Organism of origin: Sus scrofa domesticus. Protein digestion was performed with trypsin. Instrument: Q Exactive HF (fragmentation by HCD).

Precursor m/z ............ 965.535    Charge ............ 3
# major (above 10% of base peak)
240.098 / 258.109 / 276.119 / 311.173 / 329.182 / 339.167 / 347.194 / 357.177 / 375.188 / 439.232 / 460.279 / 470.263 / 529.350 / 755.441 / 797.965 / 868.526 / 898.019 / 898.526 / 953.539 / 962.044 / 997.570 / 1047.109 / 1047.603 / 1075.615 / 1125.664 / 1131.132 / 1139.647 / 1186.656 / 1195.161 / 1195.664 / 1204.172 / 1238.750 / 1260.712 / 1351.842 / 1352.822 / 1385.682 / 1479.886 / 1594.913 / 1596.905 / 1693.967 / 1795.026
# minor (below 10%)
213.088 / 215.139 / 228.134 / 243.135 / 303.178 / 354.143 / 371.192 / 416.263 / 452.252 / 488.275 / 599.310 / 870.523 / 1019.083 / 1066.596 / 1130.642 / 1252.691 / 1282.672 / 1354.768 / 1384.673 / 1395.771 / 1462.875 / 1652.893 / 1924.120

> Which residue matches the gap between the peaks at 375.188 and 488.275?
The residue matching the gap of 113.087 is leucine or isoleucine (L/I), residue mass 113.084.

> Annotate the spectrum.
m/z 303.178: y2
m/z 416.263: y3
m/z 529.350: y4
m/z 755.441: y6
m/z 868.526: y7
m/z 997.570: y8
m/z 1125.664: y9
m/z 1238.750: y10
m/z 1351.842: y11
m/z 1479.886: y12
m/z 1594.913: y13
m/z 797.965: y13^2
m/z 1693.967: y14
m/z 1795.026: y15
m/z 898.019: y15^2
m/z 962.044: y16^2
m/z 1047.109: y18^2
m/z 1075.615: y19^2
m/z 1139.647: y20^2
m/z 1204.172: y21^2
m/z 1260.712: y22^2
m/z 276.119: b3
m/z 375.188: b4
m/z 488.275: b5
m/z 1462.875: y12-NH3
m/z 953.539: y16-NH3^2
m/z 1066.596: y19-H2O^2
m/z 1130.642: y20-H2O^2
m/z 1131.132: y20-NH3^2
m/z 1195.161: y21-H2O^2
m/z 1195.664: y21-NH3^2
m/z 1395.771: y25-NH3^2
m/z 258.109: b3-H2O
m/z 357.177: b4-H2O
m/z 470.263: b5-H2O
m/z 599.310: b6-H2O
m/z 1282.672: b13-H2O
m/z 347.194: a4
m/z 460.279: a5
m/z 215.139: int(IE-CO)
m/z 228.134: int(GGI)
m/z 243.135: int(IE)
m/z 311.173: int(QTV-H2O)
m/z 329.182: int(QTV)
m/z 371.192: int(IEQ)
m/z 898.526: y15^2 iso1
m/z 1047.603: y18^2 iso1

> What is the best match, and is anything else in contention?
STSVIEQGGIQTVDQLIKELPELLQR, 0.99